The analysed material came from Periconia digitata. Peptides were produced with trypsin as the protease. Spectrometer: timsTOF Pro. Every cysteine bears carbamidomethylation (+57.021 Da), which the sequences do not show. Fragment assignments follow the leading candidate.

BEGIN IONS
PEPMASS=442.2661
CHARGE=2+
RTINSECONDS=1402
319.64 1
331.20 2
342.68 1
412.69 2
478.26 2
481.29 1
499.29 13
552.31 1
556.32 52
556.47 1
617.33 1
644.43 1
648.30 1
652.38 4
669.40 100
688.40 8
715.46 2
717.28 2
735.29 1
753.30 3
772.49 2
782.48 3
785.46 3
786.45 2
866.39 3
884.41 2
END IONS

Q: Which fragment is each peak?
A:
499.29 y4
556.32 y5 +G
669.40 y6 +L
782.48 y7 +L
481.29 y4-H2O
652.38 y6-NH3

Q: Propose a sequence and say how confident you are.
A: TLLGPLNR
Confidence: 98%

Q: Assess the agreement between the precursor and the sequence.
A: The m/z should be 442.2716 in theory, so the error is -12.5 ppm.

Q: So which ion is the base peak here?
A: m/z 669.40 is due to y6, that is, the last 6 residues (LGPLNR), charge 1+.

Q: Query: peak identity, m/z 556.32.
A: The signal at m/z 556.32 corresponds to y5, namely the last 5 residues (GPLNR), charge 1+.